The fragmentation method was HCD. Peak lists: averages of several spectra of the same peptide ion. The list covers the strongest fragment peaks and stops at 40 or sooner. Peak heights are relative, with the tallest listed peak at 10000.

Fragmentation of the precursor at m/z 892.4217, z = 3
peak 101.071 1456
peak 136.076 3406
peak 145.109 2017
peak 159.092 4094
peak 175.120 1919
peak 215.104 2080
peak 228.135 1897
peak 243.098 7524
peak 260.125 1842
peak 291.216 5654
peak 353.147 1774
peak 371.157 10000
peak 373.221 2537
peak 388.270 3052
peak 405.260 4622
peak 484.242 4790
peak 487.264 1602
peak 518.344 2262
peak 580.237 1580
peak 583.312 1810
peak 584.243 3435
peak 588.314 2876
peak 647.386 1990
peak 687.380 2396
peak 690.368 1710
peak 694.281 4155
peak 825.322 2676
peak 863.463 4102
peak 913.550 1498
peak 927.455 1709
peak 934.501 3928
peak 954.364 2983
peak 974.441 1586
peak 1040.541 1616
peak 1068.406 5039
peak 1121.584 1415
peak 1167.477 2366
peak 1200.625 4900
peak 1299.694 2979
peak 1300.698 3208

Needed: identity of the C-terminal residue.
It is lysine (K).

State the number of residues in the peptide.
Peptide length = 20 residues.

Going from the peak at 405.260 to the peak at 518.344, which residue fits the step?
The interval measures 113.084 and matches leucine or isoleucine (L/I), residue mass 113.084.

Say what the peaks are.
291.216 y1
405.260 y2
518.344 y3
647.386 y4
863.463 y6
934.501 y7
580.237 b4
694.281 b5
825.322 b6
954.364 b7
1068.406 b8
1167.477 b9
101.071 Q immonium
159.092 W immonium
145.109 tag ion

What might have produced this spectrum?
(itraq4)-SC(cam)GMNMENVQFLWASEEINK(itraq4)
Certainty: 0.99

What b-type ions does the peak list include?
b4, b5, b6, b7, b8 and b9.

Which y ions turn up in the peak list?
y1, y2, y3, y4, y6 and y7.

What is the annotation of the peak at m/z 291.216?
What appears at m/z 291.216 is y1, namely the last residue (K), charge 1+.